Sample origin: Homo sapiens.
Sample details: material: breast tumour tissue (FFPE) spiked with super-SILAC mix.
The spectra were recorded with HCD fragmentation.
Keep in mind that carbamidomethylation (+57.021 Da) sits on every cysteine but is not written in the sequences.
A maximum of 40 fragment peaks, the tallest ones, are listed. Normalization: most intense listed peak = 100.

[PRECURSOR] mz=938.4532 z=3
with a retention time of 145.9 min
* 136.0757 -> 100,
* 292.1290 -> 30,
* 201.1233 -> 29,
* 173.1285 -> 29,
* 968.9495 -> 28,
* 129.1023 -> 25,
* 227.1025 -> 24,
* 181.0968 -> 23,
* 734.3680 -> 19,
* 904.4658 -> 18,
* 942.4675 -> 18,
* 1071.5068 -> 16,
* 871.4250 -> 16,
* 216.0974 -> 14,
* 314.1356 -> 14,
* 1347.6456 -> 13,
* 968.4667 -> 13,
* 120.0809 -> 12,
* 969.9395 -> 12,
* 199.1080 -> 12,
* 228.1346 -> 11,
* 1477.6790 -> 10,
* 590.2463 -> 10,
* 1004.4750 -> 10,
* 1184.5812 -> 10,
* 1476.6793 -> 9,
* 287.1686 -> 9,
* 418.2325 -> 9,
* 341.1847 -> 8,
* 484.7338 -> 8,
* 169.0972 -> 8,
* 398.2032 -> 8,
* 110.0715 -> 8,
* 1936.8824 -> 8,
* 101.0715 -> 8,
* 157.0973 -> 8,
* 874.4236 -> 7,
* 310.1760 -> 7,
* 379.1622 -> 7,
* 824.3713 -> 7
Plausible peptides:
- SLYQSAGVAPESFEYIEAHGTGTKVGD, probability 90%
Modified residues: none
Elemental formula: C124H185N31O44
Precursor mass error: +6.6 ppm
Share of listed intensity explained: 81%
From protein: Fatty acid synthase (FASN, P49327)
Position in protein: 275-301
Organism: Homo sapiens
Ions assigned:
101.0715,Imm-Q
110.0715,Imm-H
120.0809,Imm-F
129.1023,int. GV-28
136.0757,Imm-Y
157.0973,int. GV
169.0972,int. AP
173.1285,a2
199.1080,int. PE-28
201.1233,b2
216.0974,int. QS
227.1025,int. PE
228.1346,int. AGV
292.1290,int. YQ
314.1356,int. PES
379.1622,int. YQS
418.2325,y4
590.2463,int. PESFE
734.3680,y8
871.4250,y9
942.4675,y10
968.9495,y18(2+)
1004.4750,y19(2+)
1071.5068,y11
1184.5812,y12
1347.6456,y13
1476.6793,y14
1477.6790,y14 isotope
1936.8824,y18